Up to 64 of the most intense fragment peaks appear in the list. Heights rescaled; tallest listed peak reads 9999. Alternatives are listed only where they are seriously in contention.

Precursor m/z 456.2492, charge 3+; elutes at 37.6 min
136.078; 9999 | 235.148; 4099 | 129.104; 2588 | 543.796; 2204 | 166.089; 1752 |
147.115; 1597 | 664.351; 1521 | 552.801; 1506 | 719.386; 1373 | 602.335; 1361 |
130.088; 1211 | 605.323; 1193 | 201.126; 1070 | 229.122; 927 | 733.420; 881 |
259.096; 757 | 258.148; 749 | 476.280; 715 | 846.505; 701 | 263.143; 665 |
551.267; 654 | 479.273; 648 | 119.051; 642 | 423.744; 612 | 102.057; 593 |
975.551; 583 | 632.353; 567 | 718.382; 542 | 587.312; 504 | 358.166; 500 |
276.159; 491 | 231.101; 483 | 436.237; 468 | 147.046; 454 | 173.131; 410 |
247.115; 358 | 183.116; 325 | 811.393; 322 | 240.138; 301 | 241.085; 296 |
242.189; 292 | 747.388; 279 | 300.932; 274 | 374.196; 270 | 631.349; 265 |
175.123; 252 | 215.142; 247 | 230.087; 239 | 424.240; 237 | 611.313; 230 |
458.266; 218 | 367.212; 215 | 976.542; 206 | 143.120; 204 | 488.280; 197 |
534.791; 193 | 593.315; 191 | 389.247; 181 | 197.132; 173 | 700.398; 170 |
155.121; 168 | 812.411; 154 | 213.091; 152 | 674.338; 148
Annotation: 102.057: imm. E; 129.104: y1-H2O; 130.088: y1-NH3; 136.078: imm. Y; 147.115: y1; 173.131: int(SL-CO); 183.116: int(SL-H2O); 201.126: int(SL); 229.122: int(VE); 231.101: int(EE-CO); 235.148: a2; 241.085: int(EE-H2O); 242.189: int(LK); 258.148: y2-H2O; 259.096: int(EE); 263.143: b2; 276.159: y2; 358.166: int(VEE); 367.212: y6++; 389.247: y3; 458.266: y4-H2O; 476.280: y4; 479.273: y8-H2O++; 488.280: y8++; 543.796: y9-H2O++; 552.801: y9++; 587.312: y5-H2O; 602.335: y10++; 605.323: y5; 733.420: y6; 846.505: y7; 975.551: y8
Potential peptides: {"YVEELKESLEK": 0.99}
Mods: none
Formula: C61H99N13O22
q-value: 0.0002
Protein's organism: Carnobacterium divergens
Further peaks fit a co-eluting peptide: VM(ox)IDNFR [z=2] - 175.123: y1; 247.115: b2; 436.237: y3; 551.267: y4; 664.351: y5; 811.393: y6

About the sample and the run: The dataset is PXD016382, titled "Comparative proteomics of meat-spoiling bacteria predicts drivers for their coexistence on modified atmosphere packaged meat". Experimental condition: material: bacterial cells; medium: meat simulation medium; time: exponential growth phase. Proteins were cut into peptides with trypsin. Instrument = Q Exactive HF-X; fragmentation = HCD.